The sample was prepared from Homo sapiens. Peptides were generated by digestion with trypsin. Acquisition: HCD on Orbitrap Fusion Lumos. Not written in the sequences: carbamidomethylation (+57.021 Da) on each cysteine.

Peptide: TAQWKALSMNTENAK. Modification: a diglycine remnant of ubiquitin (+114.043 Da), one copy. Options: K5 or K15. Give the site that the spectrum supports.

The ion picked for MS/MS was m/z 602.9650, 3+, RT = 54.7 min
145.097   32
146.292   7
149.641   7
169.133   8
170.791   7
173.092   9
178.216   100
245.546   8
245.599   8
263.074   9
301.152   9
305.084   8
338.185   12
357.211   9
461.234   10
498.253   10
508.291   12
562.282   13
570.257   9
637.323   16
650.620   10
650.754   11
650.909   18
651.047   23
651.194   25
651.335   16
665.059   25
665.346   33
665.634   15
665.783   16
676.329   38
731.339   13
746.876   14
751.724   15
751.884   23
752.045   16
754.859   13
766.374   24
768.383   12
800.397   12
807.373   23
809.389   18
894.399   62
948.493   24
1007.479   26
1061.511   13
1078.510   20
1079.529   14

The answer is K5, corresponding to TAQWK(+114.04)ALSMNTENAK. Looking at y7 at 807.373, y8 at 894.399 and y9 at 1007.479, the match is with K5, not with K15.

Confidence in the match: near certain
Peak assignments: 145.10 [a2]; 173.09 [b2]; 301.15 [b3]; 461.23 [y4]; 562.28 [y5]; 676.33 [y6]; 800.40 [b6]; 807.37 [y7]; 809.39 [y13-NH3^2]; 894.40 [y8]; 1007.48 [y9]; 1061.51 [y10-NH3]; 1078.51 [y10]